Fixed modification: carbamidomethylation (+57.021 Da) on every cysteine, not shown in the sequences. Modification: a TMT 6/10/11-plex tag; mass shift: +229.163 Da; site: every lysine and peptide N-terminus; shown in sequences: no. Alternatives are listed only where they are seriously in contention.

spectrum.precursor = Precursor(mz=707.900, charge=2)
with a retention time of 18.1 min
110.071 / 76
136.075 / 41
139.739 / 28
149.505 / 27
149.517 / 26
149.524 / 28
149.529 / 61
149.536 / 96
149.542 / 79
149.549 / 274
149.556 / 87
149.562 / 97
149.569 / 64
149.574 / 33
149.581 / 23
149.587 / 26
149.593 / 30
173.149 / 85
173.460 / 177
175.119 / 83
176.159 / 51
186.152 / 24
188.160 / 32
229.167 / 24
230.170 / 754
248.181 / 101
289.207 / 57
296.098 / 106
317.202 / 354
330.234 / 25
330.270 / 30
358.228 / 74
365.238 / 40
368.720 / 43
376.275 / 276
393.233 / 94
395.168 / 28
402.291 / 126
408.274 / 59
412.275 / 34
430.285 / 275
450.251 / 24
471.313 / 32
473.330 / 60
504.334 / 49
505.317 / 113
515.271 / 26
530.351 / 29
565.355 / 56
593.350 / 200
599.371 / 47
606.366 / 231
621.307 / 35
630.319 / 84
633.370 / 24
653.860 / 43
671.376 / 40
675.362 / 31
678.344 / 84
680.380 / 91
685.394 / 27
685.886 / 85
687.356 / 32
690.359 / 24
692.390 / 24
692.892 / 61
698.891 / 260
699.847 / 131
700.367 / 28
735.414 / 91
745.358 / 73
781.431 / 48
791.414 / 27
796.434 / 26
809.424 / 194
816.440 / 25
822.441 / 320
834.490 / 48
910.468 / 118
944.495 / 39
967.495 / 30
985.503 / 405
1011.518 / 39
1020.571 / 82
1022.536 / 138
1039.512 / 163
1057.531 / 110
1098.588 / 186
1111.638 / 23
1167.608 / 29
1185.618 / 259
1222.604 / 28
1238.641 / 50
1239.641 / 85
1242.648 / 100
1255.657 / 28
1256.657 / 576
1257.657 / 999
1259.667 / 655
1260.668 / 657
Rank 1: SIYSQ[Deamidated]TEK (90%)
Modifications: deamidation on Q5
Molecular formula: C57[13C]8H105N11[15N]2O21
Calculated mass: 1413.7757 Da
Matched intensity: 38%
Backbone bonds with an ion: 7 of 7
Protein: Semenogelin-1 (SEMG1, P04279)
Taxon: Homo sapiens
Measured neutral mass: 1413.785 Da
Peak identities:
y1 376.275
y2 505.317
y3 606.366
y4 735.414
y5 822.441
y6 985.503
y7 1098.588
b1 317.202
b2 430.285
b3 593.350
b4 680.380
b5 809.424
b6 910.468
b7 1039.512
y6-H2O 967.495
b2-H2O 412.275
b5-H2O 791.414
a1 289.207
a2 402.291
a3 565.355
a5 781.431
a7 1011.518
parent-H2O^2 698.891
Y immonium 136.075
intact tag 230.170

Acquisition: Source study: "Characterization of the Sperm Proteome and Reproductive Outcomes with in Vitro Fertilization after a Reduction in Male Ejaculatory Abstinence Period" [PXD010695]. Organism of origin: Homo sapiens. Conditions of this sample: material: sperm from semen; clinical group: normal. The digesting enzyme was trypsin. MS/MS on Orbitrap Fusion, fragmentation by HCD.